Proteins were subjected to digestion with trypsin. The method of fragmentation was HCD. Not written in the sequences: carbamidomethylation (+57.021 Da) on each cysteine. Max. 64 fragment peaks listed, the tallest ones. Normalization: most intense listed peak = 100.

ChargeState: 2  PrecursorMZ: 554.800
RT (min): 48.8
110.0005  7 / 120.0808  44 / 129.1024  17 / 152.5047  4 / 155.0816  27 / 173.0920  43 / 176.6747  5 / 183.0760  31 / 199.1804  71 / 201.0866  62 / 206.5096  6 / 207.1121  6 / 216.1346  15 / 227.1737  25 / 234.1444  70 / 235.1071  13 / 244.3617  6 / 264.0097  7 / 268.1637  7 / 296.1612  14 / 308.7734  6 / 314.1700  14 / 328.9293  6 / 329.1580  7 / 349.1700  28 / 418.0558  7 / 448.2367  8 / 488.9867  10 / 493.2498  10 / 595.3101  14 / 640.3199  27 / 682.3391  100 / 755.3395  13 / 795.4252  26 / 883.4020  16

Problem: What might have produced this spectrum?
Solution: EALLSFVDSK
P(correct): 90%

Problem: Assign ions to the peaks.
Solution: imm. F at 120.0808, y1-H2O at 129.1024, a2 at 173.0920, b2-H2O at 183.0760, int. LL-CO at 199.1804, b2 at 201.0866, int. SF-CO at 207.1121, y2-H2O at 216.1346, int. LL at 227.1737, y2 at 234.1444, int. SF at 235.1071, b3-H2O at 296.1612, b3 at 314.1700, y3 at 349.1700, y4 at 448.2367, y5 at 595.3101, y6 at 682.3391, y7 at 795.4252